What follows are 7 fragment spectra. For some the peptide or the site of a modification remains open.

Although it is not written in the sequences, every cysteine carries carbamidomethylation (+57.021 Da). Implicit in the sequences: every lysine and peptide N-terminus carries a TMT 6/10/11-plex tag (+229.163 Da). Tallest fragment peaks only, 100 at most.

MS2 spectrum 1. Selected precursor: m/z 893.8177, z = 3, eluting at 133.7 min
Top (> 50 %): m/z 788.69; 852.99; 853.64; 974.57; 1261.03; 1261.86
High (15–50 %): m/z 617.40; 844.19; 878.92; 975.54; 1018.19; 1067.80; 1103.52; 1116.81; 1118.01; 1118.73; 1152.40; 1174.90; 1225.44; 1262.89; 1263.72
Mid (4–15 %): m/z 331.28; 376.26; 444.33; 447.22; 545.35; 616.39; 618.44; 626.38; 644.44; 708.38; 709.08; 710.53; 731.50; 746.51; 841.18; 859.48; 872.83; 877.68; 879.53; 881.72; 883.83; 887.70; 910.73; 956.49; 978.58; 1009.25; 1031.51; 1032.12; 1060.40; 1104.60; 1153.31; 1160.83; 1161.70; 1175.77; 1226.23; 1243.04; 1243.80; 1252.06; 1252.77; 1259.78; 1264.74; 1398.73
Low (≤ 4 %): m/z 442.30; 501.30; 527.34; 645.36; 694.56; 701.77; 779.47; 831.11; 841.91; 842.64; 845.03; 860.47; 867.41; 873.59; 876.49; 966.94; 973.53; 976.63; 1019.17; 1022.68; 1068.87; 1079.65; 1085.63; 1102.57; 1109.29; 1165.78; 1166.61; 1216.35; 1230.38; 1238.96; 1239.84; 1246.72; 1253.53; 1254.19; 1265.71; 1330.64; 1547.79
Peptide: none found

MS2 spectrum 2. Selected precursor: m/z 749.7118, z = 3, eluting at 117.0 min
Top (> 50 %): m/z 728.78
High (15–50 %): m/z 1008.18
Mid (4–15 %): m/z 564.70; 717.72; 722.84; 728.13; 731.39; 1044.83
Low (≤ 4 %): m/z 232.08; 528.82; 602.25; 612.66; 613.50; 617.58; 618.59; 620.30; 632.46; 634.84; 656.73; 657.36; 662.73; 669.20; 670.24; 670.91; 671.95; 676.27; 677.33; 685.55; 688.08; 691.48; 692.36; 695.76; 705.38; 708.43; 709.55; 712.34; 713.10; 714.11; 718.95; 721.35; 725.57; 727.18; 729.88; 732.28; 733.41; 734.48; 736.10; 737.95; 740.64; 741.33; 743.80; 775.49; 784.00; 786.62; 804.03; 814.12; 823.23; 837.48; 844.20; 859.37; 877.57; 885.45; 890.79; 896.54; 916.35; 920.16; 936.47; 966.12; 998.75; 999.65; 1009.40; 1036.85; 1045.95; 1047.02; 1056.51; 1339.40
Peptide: no reliable match

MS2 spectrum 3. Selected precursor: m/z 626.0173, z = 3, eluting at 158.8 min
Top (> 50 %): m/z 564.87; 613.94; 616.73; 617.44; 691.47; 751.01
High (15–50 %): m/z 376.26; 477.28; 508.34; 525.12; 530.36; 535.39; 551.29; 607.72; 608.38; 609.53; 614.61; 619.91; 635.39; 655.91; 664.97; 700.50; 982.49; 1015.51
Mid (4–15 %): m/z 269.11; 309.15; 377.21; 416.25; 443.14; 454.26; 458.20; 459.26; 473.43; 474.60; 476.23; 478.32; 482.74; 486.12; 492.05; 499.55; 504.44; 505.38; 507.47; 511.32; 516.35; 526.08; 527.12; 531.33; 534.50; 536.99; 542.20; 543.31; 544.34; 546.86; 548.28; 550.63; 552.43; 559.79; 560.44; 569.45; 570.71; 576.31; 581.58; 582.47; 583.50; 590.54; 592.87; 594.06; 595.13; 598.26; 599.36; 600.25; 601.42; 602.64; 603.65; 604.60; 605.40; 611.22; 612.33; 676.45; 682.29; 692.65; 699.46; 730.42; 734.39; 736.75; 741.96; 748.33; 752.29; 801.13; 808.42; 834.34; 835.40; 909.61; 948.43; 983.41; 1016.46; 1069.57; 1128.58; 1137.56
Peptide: ELENANDLLSATK - 0.98
Calculated mass: 1875.0355 Da
Peak annotations:
| m/z | ion |
|---|---|
| 376.26 | y1 |
| 477.28 | y2 |
| 548.28 | y3 |
| 635.39 | y4 |
| 748.33 | y5 |
| 1015.51 | b7 |
| 508.34 | b7^2 |
| 1128.58 | b8 |
| 564.87 | b8^2 |
| 664.97 | b10^2 |
| 700.50 | b11^2 |
| 751.01 | b12^2 |
| 459.26 | y2-18 |
| 530.36 | y3-18 |
| 730.42 | y5-18 |
| 454.26 | b2-18 |
| 612.33 | b9-18^2 |
| 655.91 | b10-18^2 |
| 691.47 | b11-18^2 |
| 377.21 | y1 M+1 |
| 478.32 | y2 M+1 |
| 1016.46 | b7 M+1 |

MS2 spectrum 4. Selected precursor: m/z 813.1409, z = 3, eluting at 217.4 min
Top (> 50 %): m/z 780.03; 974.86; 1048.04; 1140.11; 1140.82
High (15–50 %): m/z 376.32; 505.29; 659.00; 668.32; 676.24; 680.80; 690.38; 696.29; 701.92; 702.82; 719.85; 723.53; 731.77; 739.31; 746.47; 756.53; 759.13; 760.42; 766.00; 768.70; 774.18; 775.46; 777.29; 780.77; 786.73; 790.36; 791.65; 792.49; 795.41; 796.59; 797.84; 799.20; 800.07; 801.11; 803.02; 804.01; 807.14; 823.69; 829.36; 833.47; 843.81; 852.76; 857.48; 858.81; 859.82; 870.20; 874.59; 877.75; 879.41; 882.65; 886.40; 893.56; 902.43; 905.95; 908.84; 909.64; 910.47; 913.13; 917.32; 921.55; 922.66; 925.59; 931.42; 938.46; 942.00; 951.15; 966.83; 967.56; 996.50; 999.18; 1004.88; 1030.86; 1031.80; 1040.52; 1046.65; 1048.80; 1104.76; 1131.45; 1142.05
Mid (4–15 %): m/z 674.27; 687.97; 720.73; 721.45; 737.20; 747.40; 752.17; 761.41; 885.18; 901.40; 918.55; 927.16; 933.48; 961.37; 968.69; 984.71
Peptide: IFSIVEQKLEASEEK - 0.98
Calculated mass: 2436.4084 Da
Peak annotations:
| m/z | ion |
|---|---|
| 376.32 | y1 |
| 505.29 | y2 |
| 721.45 | y4 |
| 921.55 | y6 |
| 760.42 | y9^2 |
| 874.59 | y11^2 |
| 974.86 | y13^2 |
| 1048.04 | y14^2 |
| 690.38 | b4 |
| 1046.65 | b7 |
| 759.13 | b9^2 |
| 823.69 | b10^2 |
| 902.43 | b12^2 |

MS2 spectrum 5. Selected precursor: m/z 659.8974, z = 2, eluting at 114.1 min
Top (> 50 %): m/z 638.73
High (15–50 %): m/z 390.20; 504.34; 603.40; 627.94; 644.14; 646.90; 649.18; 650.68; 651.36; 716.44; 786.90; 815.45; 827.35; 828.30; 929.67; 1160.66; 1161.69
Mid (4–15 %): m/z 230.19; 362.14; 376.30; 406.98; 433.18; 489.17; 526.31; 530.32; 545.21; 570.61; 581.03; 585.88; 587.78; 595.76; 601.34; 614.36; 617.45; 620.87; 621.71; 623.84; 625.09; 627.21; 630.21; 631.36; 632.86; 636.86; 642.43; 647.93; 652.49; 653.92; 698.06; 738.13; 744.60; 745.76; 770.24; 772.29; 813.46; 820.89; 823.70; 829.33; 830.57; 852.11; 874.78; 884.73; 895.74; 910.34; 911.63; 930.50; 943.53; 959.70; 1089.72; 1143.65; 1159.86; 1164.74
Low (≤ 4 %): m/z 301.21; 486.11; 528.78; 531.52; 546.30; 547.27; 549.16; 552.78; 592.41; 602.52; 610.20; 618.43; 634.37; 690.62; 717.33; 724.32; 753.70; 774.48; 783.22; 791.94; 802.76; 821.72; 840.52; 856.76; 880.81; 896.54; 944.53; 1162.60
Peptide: CVNLVQK - 0.65
Peak annotations:
| m/z | ion |
|---|---|
| 376.30 | y1 |
| 504.34 | y2 |
| 830.57 | y5 |
| 929.67 | y6 |
| 390.20 | b1 |
| 815.45 | b5 |
| 943.53 | b6 |
| 813.46 | y5-17 |
| 362.14 | a1 |
| 603.40 | y3 or b3 |
| 716.44 | b4 or y4 |
| 651.36 | parent-18^2 |
| 930.50 | y6 M+1 |
| 944.53 | b6 M+1 |

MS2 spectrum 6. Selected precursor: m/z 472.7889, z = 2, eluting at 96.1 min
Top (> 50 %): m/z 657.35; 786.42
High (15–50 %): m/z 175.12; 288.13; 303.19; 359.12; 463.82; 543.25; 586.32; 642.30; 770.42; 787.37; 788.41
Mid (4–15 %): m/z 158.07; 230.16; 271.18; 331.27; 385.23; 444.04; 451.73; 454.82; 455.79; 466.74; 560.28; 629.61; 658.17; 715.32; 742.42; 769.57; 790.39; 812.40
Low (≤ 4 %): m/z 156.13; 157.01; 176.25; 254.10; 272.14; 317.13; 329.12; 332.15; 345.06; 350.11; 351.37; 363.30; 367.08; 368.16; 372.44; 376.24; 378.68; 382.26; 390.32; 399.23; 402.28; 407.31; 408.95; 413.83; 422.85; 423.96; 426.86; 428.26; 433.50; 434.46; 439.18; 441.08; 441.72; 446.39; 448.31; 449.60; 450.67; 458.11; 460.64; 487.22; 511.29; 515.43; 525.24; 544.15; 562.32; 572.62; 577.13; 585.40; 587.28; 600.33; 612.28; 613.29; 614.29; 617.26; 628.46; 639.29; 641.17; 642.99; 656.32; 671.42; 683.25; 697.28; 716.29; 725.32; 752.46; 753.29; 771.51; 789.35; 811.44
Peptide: DVAAALR - 0.60
Peak annotations:
| m/z | ion |
|---|---|
| 175.12 | y1 |
| 288.13 | y2 |
| 359.12 | y3 |
| 600.33 | y6 |
| 586.32 | b4 |
| 657.35 | b5 |
| 770.42 | b6 |
| 158.07 | y1-17 |
| 271.18 | y2-17 |
| 639.29 | b5-18 |
| 752.46 | b6-18 |
| 317.13 | a1 |
| 742.42 | a6 |
| 463.82 | parent-18^2 |
| 587.28 | b4 M+1 |
| 658.17 | b5 M+1 |
| 771.51 | b6 M+1 |

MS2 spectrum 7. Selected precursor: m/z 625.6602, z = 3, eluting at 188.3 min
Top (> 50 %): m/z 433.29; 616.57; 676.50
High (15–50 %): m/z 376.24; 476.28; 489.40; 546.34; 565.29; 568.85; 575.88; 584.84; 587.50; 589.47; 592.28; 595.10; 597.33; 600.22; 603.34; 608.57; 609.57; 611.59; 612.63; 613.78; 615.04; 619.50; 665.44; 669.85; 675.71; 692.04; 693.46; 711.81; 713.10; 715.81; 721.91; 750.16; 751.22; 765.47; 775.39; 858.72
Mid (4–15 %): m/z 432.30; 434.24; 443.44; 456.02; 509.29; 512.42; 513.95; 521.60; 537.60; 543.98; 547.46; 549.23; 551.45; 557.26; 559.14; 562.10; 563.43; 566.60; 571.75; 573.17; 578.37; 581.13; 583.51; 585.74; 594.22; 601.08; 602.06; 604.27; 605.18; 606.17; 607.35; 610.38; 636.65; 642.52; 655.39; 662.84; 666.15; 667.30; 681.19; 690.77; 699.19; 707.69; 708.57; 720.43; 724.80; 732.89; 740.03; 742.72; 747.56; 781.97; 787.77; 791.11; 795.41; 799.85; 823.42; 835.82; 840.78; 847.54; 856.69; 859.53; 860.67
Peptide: GIFGFTDSDCIGK - 0.70
Peak annotations:
| m/z | ion |
|---|---|
| 376.24 | y1 |
| 433.29 | y2 |
| 546.34 | y3 |
| 512.42 | y7^2 |
| 721.91 | b11^2 |
| 750.16 | b12^2 |
| 434.24 | y2 M+1 |

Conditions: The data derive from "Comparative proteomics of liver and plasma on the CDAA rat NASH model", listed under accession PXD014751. In terms of species, the sample is from Rattus norvegicus. The sample: strain: Han Wistar (RjHan:WI); time: 12 weeks on diet; diet: CDAA and CSAA animals mixed in one TMT plex. The digesting enzyme was trypsin. Run on Orbitrap Fusion Lumos, fragmented with CID. Expect fragment mass errors of up to 0.5 m/z.